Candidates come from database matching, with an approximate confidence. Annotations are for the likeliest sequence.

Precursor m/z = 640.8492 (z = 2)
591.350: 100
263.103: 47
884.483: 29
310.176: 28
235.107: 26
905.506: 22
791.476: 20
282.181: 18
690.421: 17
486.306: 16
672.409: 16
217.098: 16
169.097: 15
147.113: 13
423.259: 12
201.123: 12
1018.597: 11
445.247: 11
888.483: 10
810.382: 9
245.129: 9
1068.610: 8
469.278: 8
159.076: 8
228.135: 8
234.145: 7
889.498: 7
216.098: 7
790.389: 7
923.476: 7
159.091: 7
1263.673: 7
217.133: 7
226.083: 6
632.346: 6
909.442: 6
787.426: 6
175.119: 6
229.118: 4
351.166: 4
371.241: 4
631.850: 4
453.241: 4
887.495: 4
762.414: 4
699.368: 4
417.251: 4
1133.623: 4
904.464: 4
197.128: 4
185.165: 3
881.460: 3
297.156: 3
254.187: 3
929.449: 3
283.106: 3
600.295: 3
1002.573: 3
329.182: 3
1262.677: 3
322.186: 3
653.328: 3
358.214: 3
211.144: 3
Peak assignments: 147.113 [y1] | 310.176 [y2] | 423.259 [y3] | 591.350 [y5] | 690.421 [y6] | 791.476 [y7] | 905.506 [y8] | 1018.597 [y9] | 1133.623 [y10] | 263.103 [b2] | 887.495 [y8-H2O] | 888.483 [y8-NH3] | 235.107 [a2] | 631.850 [parent-H2O²⁺] | 169.097 [int. PA] | 197.128 [int. VP] | 201.123 [int. TV] | 216.098 [int. NT] | 228.135 [int. LN] | 229.118 [int. DL] | 282.181 [int. PAI] | 329.182 [int. LNT] | 445.247 [int. PAIY]
Suggested sequence: FDLNTVPAIYK (prob. 99%)
Modified residues: none | Monoisotopic mass: 1279.6812 Da | Intensity explained: 60% | Bond coverage: 9 of 10 | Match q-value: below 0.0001 | From protein: Uncharacterized protein (B9G79_11535, A0A1Z3N9L0) | Residues: 315-325 | Species: Bdellovibrio bacteriovorus | Neutral mass: 1279.684 Da | Order taken from the database: P7-A8
Likely interfering peptide: TGSGIWLHAIPDSVPLTR/3 at m/z 640.68, with 159.076 [b2] | 175.119 [y1] | 486.306 [y4] | 672.409 [y6] | 787.426 [y7] | 884.483 [y8] | 923.476 [b9] | 1068.610 [y10]

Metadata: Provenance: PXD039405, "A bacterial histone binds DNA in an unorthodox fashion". Experimental condition: organism: Bdellovibrio bacteriovorus; material: cells; extract: whole cell extract; method: Q Exactive, HCD, 120 min gradient. The proteins underwent trypsin digestion. How were the ions fragmented? By HCD.